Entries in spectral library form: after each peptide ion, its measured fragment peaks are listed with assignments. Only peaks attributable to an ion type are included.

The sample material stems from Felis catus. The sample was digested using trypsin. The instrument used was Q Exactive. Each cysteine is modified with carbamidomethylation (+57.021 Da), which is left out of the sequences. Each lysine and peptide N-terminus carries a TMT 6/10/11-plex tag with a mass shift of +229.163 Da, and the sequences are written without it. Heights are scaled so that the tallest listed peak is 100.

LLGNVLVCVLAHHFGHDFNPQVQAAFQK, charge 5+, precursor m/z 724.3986
101.071 15 immonium Q
110.072 20 immonium H
120.081 100 immonium F
133.043 10 immonium C(cam)
198.124 8 int(PQ-28)
200.103 9 int(QA)
226.119 37 int(PQ)
228.134 7 int(QV)
230.171 29 intact tag
244.159 4 y2-17^2+
260.107 9 int(VC)
271.139 7 int(GNV)
325.187 11 int(PQV)
326.204 8 y3^2+
343.256 6 b1
376.276 86 y1
456.337 9 b2
486.321 7 y2-18
487.309 23 y2-17
504.335 84 y2
513.359 9 b3
627.404 48 b4
651.403 71 y3
698.472 8 a5
704.708 10 b17^3+
722.441 34 y4
726.472 50 b5
753.740 7 b18^3+
759.954 6 b12^2+
791.757 69 b19^3+
793.479 29 y5
824.100 11 b20^3+
828.479 8 b13^2+
839.553 23 b6
866.790 26 b21^3+
899.809 12 b22^3+
904.507 7 y6-17
921.524 10 y6
938.625 13 b7
942.493 4 b23^3+
1056.560 10 b17^2+
1187.131 21 b19^2+
1197.717 4 b9
Confidence: 99%

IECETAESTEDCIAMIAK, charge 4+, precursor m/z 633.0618
102.056 25 immonium E
104.053 11 immonium M
133.043 22 immonium C(cam)
155.081 5 int(TA-18)
173.092 8 int(TA)
201.087 10 int(AE)
203.085 5 int(AM)
213.087 8 int(ET-18)
217.135 20 int(MI-28)
230.170 40 intact tag
231.097 6 int(ET)
245.130 6 int(MI)
276.066 6 int(DC)
315.259 5 a1
343.254 12 b1
346.122 6 int(TED)
376.276 70 y1
430.290 6 y2-17
447.313 100 y2
472.297 29 b2
543.370 8 y3-17
560.397 36 y3
604.333 7 a3
691.439 26 y4
733.374 7 a4
761.370 25 b4
762.481 22 y5
834.424 5 a5
844.409 17 b5-18
862.417 18 b5
933.456 17 b6
1062.501 15 b7
Confidence: 99%

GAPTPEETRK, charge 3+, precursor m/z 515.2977
102.055 5 immonium E
230.170 100 intact tag
259.195 4 a1
287.192 18 b1
317.215 50 y3^2+
330.233 24 a2
356.144 5 int(PEE)
358.228 58 b2
376.275 36 y1
381.736 17 y4^2+
486.272 10 y6-17^2+
494.785 13 y6^2+
509.294 5 p-18^3+
528.336 10 a4
538.317 8 b4-18
556.328 38 b4
584.808 4 b9^2+
616.396 10 y3-17
745.444 8 y4-17
754.424 5 a6
782.422 11 b6
911.461 11 b7
971.533 7 y6-17
988.560 8 y6
Confidence: 99%

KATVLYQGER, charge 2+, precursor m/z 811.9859
112.087 17 immonium R-17
136.076 18 immonium Y
158.093 18 y1-17
175.119 87 y1
230.171 100 intact tag
344.157 6 y3-17
486.338 36 b5^2+
559.437 17 a1
567.872 10 b6^2+
587.432 26 b1
631.900 7 b7^2+
652.306 6 y5
724.932 19 b9^2+
759.511 9 b3
765.385 8 y6
802.979 21 p-18^2+
803.472 44 p-17^2+
830.588 7 a4
858.586 25 b4
965.500 9 y8
971.671 18 b5
1036.539 20 y9
1134.734 17 b6
Confidence: 99%

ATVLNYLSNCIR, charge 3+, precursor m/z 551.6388
133.043 10 immonium C(cam)
136.076 100 immonium Y
158.093 4 y1-17
173.129 3 int(TV-28)
175.119 18 y1
183.113 4 int(TV-18)
201.124 7 int(TV)
202.083 5 int(SN)
228.135 4 int(LN)
230.171 17 intact tag
246.128 6 int(CI-28)
271.176 4 y2-17
273.213 3 a1
274.122 3 int(CI)
275.081 3 int(NC)
288.204 5 y2
301.208 10 b1
362.113 9 int(SNC)
374.260 3 a2
384.245 3 b2-18
402.255 31 b2
431.210 4 y3-17
448.231 5 y3
473.329 14 a3
483.314 5 b3-18
501.324 62 b3
545.250 3 y4-17
562.277 10 y4
586.411 3 a4
614.408 32 b4
632.283 4 y5-17
649.309 67 y5
700.458 5 a5
728.451 52 b5
762.393 21 y6
863.521 4 a6
891.521 7 b6
925.455 7 y7
Confidence: 99%